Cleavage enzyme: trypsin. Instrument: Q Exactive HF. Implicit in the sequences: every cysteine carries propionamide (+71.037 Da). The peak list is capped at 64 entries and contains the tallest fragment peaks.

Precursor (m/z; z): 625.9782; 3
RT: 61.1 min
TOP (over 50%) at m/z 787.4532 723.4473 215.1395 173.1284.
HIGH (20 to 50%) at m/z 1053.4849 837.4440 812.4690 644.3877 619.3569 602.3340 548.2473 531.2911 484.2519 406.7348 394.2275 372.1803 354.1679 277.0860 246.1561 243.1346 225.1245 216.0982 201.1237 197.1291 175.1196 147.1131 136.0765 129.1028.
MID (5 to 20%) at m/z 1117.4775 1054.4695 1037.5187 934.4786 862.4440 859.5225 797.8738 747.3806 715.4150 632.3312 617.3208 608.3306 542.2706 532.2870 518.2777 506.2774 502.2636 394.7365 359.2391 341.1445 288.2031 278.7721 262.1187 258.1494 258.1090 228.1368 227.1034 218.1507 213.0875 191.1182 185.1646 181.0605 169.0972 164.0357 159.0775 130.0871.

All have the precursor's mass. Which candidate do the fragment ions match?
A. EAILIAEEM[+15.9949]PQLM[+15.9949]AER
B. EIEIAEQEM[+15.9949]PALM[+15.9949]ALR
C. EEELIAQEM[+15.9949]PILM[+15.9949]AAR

B, which is EIEIAEQEM[+15.9949]PALM[+15.9949]ALR. Matched b and y ions: 1 for A, 10 for B and 5 for C.

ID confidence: 0.99
Explained peaks: 175.1196 -> y1, 288.2031 -> y2, 359.2391 -> y3, 506.2774 -> y4, 619.3569 -> y5, 787.4532 -> y7, 394.2275 -> y7 2+, 934.4786 -> y8, 243.1346 -> b2, 372.1803 -> b3, 602.3340 -> y5-NH3, 723.4473 -> y7-CH4SO, 225.1245 -> b2-H2O, 354.1679 -> b3-H2O, 215.1395 -> a2